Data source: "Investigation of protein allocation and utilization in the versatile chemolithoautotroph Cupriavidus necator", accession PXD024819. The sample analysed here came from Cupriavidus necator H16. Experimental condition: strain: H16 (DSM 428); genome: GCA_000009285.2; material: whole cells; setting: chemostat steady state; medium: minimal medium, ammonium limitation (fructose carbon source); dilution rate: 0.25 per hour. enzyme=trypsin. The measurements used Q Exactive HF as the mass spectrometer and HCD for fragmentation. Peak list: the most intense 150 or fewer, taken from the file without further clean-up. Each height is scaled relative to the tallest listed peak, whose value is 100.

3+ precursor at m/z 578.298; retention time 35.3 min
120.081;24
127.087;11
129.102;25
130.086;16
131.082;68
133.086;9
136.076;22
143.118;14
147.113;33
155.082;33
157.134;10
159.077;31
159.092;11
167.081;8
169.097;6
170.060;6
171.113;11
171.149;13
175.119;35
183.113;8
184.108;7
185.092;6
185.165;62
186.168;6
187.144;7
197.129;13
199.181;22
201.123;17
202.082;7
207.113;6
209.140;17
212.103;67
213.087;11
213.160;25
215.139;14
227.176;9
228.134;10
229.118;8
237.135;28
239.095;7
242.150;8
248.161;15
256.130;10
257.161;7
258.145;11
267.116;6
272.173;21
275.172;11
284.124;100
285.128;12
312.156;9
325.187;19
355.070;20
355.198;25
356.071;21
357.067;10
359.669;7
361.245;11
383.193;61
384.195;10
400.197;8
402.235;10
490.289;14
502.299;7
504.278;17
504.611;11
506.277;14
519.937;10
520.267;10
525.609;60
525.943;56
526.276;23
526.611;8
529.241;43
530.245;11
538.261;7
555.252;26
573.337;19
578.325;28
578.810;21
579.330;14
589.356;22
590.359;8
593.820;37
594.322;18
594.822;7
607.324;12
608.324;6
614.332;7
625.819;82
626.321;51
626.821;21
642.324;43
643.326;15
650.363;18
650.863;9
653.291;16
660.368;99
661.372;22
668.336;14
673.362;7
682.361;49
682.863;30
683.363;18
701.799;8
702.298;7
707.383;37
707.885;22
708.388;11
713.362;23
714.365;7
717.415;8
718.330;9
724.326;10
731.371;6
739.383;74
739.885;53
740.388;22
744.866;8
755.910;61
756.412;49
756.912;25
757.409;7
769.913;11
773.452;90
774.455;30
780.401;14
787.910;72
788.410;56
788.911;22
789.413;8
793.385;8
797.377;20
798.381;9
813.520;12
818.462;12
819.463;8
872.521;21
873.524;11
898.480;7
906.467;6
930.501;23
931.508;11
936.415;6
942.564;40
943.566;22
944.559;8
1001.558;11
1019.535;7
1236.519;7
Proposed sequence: SAPNLPRENFTAM(+15.99)LR, probability 95%
Mods: oxidation on M13 | Formula: C74H121N23O23S | Calculated monoisotopic mass: 1731.8726 Da | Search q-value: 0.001 | Organism: Cupriavidus necator | Measured neutral mass: 1731.872 Da
Peak assignments:
ion	m/z
y10++	625.82
y12++	739.38
y13++	787.91
a2	131.08
y13-CH4SO++	755.91
y13+++	525.61
y13++ 13C	788.41
y13+++ 13C	525.94
y12++ 13C	739.89
y10++ 13C	626.32
y13-CH4SO++ 13C	756.41
y11++	682.36
y10-CH4SO++	593.82
y12-CH4SO++	707.38
y1	175.12
b2	159.08
y11++ 13C	682.86
y13-CH4SO++ 13C2	756.91
imm. F	120.08
y13+++ 13C2	526.28
y12-CH4SO++ 13C	707.89
y12++ 13C2	740.39
y13++ 13C2	788.91
y10++ 13C2	626.82
internal PNL	325.19
y10-CH4SO++ 13C	594.32
y11-CH4SO++	650.36
y11++ 13C2	683.36
y4	506.28
y5	607.32
y12-CH4SO++ 13C2	708.39
b3	256.13
a3	228.13
y11-CH4SO++ 13C	650.86
internal REN	400.20
y13++ 13C3	789.41
y13+++ 13C3	526.61
y10-CH4SO++ 13C2	594.82
y13-CH4SO++ 13C3	757.41
y11-H2O++	673.36
y5 13C	608.32